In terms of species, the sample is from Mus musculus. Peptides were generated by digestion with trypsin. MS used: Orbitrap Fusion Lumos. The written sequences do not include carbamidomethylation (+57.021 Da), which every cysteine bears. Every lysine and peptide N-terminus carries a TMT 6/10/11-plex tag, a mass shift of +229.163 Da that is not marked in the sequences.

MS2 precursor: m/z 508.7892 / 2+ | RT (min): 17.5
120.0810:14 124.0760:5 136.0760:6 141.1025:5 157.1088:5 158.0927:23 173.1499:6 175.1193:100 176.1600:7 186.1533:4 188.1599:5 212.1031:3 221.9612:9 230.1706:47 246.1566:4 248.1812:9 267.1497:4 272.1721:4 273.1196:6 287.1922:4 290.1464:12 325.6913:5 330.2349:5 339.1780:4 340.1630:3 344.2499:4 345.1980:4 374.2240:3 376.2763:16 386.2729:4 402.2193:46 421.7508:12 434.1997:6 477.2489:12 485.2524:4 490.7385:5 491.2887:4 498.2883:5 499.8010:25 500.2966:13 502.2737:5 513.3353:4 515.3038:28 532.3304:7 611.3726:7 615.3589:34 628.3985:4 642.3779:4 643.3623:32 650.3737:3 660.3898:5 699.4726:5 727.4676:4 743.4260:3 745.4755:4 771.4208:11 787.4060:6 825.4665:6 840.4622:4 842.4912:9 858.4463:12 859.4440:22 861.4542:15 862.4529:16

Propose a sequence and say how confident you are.
GDIQQAR [very strong, 98%]

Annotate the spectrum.
175.1193 y1 | 246.1566 y2 | 502.2737 y4 | 615.3589 y5 | 287.1922 b1 | 402.2193 b2 | 515.3038 b3 | 643.3623 b4 | 771.4208 b5 | 157.1088 y1-H2O | 158.0927 y1-NH3 | 485.2524 y4-NH3 | 374.2240 a2 | 743.4260 a5 | 230.1706 tag ion

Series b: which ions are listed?
b1, b2, b3, b4 and b5.

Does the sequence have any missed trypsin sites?
Zero missed sites.

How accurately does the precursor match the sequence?
From the calculated m/z, 508.7880, an error of +2.5 ppm follows.

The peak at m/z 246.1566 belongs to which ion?
The peak at m/z 246.1566 is the ion y2, which here means the last 2 residues (AR), charge 1+.